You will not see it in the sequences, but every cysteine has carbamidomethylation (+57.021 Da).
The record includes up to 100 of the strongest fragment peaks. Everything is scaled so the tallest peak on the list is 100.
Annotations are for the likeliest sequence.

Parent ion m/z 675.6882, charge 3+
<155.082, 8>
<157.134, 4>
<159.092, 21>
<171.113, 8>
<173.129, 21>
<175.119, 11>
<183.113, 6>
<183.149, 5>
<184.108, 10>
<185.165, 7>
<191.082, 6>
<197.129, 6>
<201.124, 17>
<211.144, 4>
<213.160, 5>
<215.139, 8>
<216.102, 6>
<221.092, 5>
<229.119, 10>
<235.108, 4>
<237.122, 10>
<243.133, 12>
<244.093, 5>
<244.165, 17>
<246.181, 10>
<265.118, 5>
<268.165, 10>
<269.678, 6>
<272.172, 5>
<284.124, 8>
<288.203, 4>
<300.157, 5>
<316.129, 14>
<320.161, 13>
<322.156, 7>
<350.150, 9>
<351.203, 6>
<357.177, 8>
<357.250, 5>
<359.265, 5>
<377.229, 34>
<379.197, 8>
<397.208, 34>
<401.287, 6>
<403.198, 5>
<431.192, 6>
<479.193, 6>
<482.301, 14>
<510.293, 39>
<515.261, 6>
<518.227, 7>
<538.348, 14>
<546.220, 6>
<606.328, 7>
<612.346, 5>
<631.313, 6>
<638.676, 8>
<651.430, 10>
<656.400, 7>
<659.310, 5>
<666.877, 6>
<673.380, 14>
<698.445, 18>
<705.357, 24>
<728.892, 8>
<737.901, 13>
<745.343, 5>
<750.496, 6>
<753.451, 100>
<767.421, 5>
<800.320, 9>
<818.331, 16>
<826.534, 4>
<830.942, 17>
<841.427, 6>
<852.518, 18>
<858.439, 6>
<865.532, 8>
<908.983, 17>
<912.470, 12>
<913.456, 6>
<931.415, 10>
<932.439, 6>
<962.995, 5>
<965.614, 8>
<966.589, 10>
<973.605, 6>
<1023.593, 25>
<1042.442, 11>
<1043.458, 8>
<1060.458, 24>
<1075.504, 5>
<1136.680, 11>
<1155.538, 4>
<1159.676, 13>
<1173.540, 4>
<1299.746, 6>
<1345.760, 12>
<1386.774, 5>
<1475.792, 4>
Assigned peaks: y(2) +PK (244.17), y(3) +I (357.25), y(6) +GIE (656.40), y(7) +P (753.45), y(7)++ (377.23), y(8) +V (852.52), b(2) +WE (316.13), b(4) +TE (546.22), b(8) (818.33), b(9) +L (931.42), b(10) +E (1060.46), b(11) +I (1173.54), b(8)-H2O (800.32), b(10)-H2O (1042.44), b(11)-H2O (1155.54), a(4) (518.23), int(PGI) (268.17), int(GLE) (300.16), int(PGIE) (397.21), int(PGIEI) (510.29), W immonium (159.09)
Best hit: WETESGAGLEIVPGIEIPK, probability 98%
PTMs: none; Calculated mass: 2024.0466 Da; Error: -1.9 ppm; Explained intensity: 37%; Bonds covered: 10 of 18; Protein match: Cytochrome oxidase d subunit I (cydA, O67370); Residues: 261-279; Protein's organism: Aquifex aeolicus; Measured neutral mass: 2024.043 Da; Stretches of unproven order: W1-E2, T3-E4, S5-G8, G14-E16, P18-K19

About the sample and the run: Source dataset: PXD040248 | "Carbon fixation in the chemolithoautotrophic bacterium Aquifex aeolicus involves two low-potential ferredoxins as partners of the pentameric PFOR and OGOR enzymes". This sample is of Aquifex aeolicus origin. Proteolysis: trypsin. Mass spectrometer: Q Exactive. Fragmentation method: HCD.